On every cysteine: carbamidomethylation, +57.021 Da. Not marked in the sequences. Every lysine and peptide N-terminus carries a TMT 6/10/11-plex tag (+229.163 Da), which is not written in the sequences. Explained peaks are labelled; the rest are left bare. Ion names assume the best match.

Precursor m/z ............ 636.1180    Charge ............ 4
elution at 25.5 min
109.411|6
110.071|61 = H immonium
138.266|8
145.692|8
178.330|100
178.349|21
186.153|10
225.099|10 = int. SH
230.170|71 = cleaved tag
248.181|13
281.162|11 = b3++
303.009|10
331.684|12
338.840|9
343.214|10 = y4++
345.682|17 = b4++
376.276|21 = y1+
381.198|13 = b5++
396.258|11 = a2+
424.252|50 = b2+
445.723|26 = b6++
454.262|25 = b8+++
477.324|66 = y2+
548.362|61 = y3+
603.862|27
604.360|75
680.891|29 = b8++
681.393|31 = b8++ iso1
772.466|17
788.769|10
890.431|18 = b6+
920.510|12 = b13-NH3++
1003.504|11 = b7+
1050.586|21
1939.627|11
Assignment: GHHEAEIKPLAQSHATK
Posterior probability: 65%
Also possible: GHHEAELKPLAQSHATK (35%)
I/L variants: identical fragment masses.
Measured neutral mass: 2540.443 Da

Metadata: Material from Homo sapiens was analysed. Sample details: material: lower extremity artery. The proteins had been digested by trypsin. The fragmentation method was HCD, and the measurements were made on TripleTOF 5600.